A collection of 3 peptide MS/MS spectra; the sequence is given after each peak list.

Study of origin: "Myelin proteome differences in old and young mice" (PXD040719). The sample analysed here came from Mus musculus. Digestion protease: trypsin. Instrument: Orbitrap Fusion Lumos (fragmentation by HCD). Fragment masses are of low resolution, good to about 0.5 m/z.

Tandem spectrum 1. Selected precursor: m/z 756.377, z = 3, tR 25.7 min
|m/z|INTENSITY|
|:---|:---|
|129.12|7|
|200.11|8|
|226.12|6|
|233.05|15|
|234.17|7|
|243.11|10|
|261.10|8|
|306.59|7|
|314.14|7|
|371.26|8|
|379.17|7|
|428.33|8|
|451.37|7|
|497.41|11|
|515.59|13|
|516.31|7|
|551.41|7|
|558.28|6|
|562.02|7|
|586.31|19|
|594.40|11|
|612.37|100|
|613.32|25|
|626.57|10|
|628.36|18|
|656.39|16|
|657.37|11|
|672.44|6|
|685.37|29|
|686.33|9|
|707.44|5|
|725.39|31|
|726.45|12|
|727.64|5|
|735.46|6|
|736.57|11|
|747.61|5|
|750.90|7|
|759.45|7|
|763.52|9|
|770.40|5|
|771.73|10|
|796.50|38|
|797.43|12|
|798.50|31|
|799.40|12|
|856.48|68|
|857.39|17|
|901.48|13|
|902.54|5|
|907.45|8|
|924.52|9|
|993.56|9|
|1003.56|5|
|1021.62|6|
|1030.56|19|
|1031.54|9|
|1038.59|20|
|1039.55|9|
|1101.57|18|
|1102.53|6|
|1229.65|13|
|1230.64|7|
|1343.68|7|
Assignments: 371.26: y3 +HSK | 428.33: y4 +G | 612.37: y6 +PS | 725.39: y7 +L | 796.50: y8 +A | 924.52: y9 +Q | 1038.59: y10 +N | 735.46: y14^2+ | 586.31: b6 | 685.37: b7 +V | 798.50: b8 +I | 901.48: b9 +C | 451.37: b9^2+ | 1030.56: b10 +E | 1101.57: b11 +A | 551.41: b11^2+ | 1229.65: b12 +Q | 1343.68: b13 +N | 672.44: b13^2+ | 736.57: b14^2+ +Q | 771.73: b15^2+ +A | 129.12: y1-H2O | 594.40: y6-H2O | 707.44: y7-H2O | 907.45: y9-NH3 | 1021.62: y10-NH3 | 1003.56: y20-H2O^2+ | 226.12: b2-H2O | 613.32: y6 13C | 686.33: b7 13C | 726.45: y7 13C | 797.43: y8 13C | 799.40: b8 13C | 902.54: b9 13C | 1031.54: b10 13C | 1039.55: y10 13C | 1102.53: b11 13C | 1230.64: b12 13C
Peptide candidates:
#1 KDDGGIVICEAQNQALPSGHSK	confident
PTMs: none
Molecular formula: C94H155N29O34S
Intensity explained: 65%
Bonds covered: 13 of 21
From protein: Cell adhesion molecule 4 (Cadm4, Q8R464)
Order not shown by the fragments: K1-I6, P17-S18, H20-K22

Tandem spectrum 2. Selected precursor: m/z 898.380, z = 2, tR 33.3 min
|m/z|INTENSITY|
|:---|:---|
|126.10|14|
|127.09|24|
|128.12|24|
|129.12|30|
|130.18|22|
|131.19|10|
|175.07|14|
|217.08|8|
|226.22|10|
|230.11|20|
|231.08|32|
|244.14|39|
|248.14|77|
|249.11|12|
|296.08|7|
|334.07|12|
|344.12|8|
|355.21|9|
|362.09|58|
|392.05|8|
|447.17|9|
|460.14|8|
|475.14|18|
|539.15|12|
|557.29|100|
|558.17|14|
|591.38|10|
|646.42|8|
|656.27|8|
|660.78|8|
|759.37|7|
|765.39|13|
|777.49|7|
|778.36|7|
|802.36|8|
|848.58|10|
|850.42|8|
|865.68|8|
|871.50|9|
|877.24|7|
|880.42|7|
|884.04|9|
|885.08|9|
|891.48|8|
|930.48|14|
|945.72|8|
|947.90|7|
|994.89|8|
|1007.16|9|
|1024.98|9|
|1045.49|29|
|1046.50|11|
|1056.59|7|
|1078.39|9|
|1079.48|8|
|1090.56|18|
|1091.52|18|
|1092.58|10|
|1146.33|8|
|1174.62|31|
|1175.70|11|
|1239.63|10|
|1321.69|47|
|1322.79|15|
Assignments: 244.14: y2 +PK | 460.14: y4 +SE | 557.29: y5 +P | 656.27: y6 +V | 930.48: y9 +CGN | 1045.49: y10 +D | 1174.62: y11 +E | 1321.69: y12 +F | 231.08: b2 +DD | 362.09: b3 +M | 475.14: b4 +I | 1239.63: b11 | 129.12: y1-H2O | 226.22: y2-H2O | 355.21: y3-H2O | 344.12: b3-H2O | 334.07: a3 | 447.17: a4 | 558.17: y5 13C | 1046.50: y10 13C | 1175.70: y11 13C | 1322.79: y12 13C
Peptide candidates:
#1 DDMIFEDCGNVPSEPK	confident
PTMs: none
Molecular formula: C75H114N18O29S2
Intensity explained: 50%
Bonds covered: 10 of 15
From protein: Sodium/potassium-transporting ATPase subunit beta-1 (Atp1b1, P14094)
Order not shown by the fragments: C8-N10, S13-E14, P15-K16

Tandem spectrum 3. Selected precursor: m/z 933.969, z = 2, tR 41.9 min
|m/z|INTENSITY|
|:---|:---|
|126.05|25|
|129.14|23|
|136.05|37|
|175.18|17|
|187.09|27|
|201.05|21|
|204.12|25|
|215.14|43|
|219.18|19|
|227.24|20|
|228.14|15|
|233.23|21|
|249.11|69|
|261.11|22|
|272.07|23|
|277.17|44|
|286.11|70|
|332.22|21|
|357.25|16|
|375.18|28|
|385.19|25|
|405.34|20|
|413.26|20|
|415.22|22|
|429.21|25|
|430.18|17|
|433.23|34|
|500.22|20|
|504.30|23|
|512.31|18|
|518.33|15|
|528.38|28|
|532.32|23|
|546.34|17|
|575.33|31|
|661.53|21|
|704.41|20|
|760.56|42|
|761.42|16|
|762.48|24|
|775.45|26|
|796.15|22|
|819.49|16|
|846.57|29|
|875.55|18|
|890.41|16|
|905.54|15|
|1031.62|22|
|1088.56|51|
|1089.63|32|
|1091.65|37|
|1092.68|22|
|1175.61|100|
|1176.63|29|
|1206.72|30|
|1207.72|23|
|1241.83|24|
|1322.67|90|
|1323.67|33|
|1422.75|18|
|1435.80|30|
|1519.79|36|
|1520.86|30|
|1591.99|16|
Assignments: 175.18: y1 +R | 385.19: y3 +PL | 532.32: y4 +F | 762.48: y6 +TE | 875.55: y7 +L | 1091.65: y9 +SE | 546.34: y9^2+ | 1206.72: y10 +D | 1422.75: y12 +CL | 1519.79: y13 +P | 760.56: y13^2+ | 796.15: y14^2+ +A | 277.17: b2 +YI | 249.11: a2 | 661.53: y5 or b6 | 1092.68: y9 13C | 1207.72: y10 13C | 1520.86: y13 13C
Peptide candidates:
#1 YIAPCLDSELTEFPLR	confident
PTMs: none
Molecular formula: C85H131N19O26S
Intensity explained: 29%
Bonds covered: 10 of 15
From protein: SPARC (Sparc, P07214)
Order not shown by the fragments: Y1-I2, C5-L6, S8-E9, T11-E12, P14-L15